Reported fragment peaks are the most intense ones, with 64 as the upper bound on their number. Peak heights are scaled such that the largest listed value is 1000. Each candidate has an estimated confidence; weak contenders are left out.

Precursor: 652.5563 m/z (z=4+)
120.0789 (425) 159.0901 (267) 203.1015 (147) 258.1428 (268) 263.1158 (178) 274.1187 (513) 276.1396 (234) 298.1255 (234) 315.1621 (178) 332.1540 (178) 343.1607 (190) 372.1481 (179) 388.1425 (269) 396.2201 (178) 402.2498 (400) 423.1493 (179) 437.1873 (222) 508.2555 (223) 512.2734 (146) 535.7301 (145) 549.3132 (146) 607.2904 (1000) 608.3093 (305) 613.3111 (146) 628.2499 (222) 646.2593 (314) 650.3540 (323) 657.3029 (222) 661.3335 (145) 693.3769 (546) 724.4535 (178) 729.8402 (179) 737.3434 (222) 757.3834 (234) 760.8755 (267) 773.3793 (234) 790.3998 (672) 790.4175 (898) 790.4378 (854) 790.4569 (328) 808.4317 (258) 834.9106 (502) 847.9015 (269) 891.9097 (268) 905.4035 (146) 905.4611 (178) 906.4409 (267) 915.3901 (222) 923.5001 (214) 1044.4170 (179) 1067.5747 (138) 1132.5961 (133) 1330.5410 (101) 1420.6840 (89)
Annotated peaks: 402.2498 (y4), 549.3132 (y5 +F), 693.3769 (y7 +GS), 790.4175 (y8 +P), 1132.5961 (y11 +ENV), 773.3793 (y14^2 +VWQ), 646.2593 (b5), 628.2499 (b5-18), 915.3901 (b7-18), 1044.4170 (b8-18), 1330.5410 (b10-17), 120.0789 (immonium F), 159.0901 (immonium W)
What it could be:
#1 EEC(+57.02)NLWTEVWQENVPGSFGGIR (confidence 0.90)
Modified residues: carbamidomethylation on C3; Elemental formula: C115H167N31O37S; Theoretical neutral mass: 2606.1860 Da; Mass error: +3.9 ppm; Bond coverage: 7 of 21; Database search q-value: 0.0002; Species: Homo sapiens; Neutral mass: 2606.196 Da

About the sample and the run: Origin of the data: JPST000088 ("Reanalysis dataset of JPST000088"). Sample from Homo sapiens. The proteins had been digested by trypsin. Spectrometer: TripleTOF 5600.